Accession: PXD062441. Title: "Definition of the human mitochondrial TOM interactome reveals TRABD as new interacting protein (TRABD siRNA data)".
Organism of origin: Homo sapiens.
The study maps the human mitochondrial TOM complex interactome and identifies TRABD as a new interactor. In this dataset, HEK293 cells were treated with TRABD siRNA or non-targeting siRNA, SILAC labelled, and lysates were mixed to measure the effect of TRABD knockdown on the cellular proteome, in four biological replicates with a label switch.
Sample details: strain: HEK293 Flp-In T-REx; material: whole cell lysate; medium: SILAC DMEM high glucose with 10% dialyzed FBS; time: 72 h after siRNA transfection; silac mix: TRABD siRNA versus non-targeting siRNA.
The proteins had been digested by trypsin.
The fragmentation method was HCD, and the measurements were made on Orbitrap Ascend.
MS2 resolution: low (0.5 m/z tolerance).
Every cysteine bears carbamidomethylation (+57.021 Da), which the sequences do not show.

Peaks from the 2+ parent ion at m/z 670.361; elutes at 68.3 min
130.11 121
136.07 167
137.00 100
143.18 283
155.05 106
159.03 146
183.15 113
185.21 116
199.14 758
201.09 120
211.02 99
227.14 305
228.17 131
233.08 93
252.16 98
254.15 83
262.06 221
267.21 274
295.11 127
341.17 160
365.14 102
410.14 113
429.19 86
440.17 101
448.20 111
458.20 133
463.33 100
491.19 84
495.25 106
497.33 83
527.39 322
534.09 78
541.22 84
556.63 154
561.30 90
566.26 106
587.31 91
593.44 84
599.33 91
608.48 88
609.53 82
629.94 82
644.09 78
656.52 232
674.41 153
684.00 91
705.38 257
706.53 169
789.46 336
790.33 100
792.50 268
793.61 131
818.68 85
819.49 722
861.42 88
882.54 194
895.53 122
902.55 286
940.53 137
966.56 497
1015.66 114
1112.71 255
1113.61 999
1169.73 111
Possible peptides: {"LIFFYEWSVK[Label:13C(6)15N(2)]": "almost certain"}
Elemental formula: C63[13C]6H94N10[15N]2O15
Monoisotopic mass: 1338.7104 Da
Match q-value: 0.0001
Protein: Activator of 90 kDa heat shock protein ATPase homolog 1 (AHSA1, O95433)
Observed mass: 1338.707 Da
Stretches of unproven order: Y5-E6
Fragment annotation: y1 155.05, y2 254.15, y3 341.17, y4 527.39, y6 819.49, y7 966.56, y8 1113.61, b2 227.14, a2 199.14, immonium Y 136.07, immonium W 159.03